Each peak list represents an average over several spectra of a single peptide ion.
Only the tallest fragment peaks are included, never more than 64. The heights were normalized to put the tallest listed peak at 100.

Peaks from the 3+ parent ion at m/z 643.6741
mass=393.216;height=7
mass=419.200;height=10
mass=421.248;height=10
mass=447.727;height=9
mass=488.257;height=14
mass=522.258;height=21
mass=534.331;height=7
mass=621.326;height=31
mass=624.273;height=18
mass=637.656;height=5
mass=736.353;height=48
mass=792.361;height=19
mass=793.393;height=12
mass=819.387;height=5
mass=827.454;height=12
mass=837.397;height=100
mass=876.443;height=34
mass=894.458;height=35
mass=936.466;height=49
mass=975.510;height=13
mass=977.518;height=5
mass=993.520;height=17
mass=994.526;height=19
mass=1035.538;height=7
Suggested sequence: IHAVLSDGTVVTDVEAFR 0.99
Intensity explained: 87% | Cleavages seen: 9 of 17 | Order not fixed by the main ion series: I1-V4, S6-T9, A16-R18
Fragment matches:
- 393.216: y3
- 419.200: y7²⁺
- 421.248: b4
- 447.727: b9²⁺
- 488.257: b10-H2O²⁺
- 522.258: y4
- 534.331: b5
- 621.326: y5
- 637.656: prec-H2O³⁺
- 736.353: y6
- 819.387: y7-H2O
- 837.397: y7
- 876.443: b9-H2O
- 894.458: b9
- 936.466: y8
- 975.510: b10-H2O
- 993.520: b10
- 994.526: b10 13C
- 1035.538: y9

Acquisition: This one is from Zea mays. Ion dissociation was performed by CID.